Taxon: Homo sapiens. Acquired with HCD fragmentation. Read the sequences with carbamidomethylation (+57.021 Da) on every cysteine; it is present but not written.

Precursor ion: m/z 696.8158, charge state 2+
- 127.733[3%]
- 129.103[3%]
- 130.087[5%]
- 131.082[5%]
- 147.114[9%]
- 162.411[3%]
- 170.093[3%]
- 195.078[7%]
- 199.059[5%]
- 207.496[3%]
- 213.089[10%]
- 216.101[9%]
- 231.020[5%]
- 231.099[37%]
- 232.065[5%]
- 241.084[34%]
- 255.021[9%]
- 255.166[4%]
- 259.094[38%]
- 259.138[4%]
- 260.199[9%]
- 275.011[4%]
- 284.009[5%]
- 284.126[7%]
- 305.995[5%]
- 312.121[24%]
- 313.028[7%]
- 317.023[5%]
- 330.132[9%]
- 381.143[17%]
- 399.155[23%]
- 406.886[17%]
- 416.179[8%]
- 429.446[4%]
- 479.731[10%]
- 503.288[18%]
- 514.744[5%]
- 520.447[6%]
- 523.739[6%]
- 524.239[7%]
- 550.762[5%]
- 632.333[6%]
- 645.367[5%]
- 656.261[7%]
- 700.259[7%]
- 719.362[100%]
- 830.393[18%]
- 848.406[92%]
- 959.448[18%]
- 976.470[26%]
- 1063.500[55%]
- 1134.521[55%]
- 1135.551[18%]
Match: EEASQESENELK (confident, 99%)
Molecular formula: C55H89N15O27 | Calculated mass: 1391.6052 Da | Precursor error: +8.5 ppm | Share of listed intensity explained: 77% | Backbone bonds with an ion: 9 of 11 | From protein: Oxidized low-density lipoprotein receptor 1 (OLR1, P78380) | Taxon: Homo sapiens
Fragment matches:
147.114: y1+ +K
260.199: y2+ +L
503.288: y4+ +NE
632.333: y5+ +E
719.362: y6+ +S
848.406: y7+ +E
976.470: y8+ +Q
1063.500: y9+ +S
1134.521: y10+ +A
259.094: b2+ +EE
330.132: b3+ +A
129.103: y1-H2O+
130.087: y1-NH3+
830.393: y7-H2O+
959.448: y8-NH3+
479.731: y8-H2O++
523.739: y9-NH3++
241.084: b2-H2O+
312.121: b3-H2O+
399.155: b4-H2O+
656.261: b6-H2O+
231.099: a2+
216.101: int(SQ)
416.179: int(EASQ)
524.239: y9-NH3++ isotope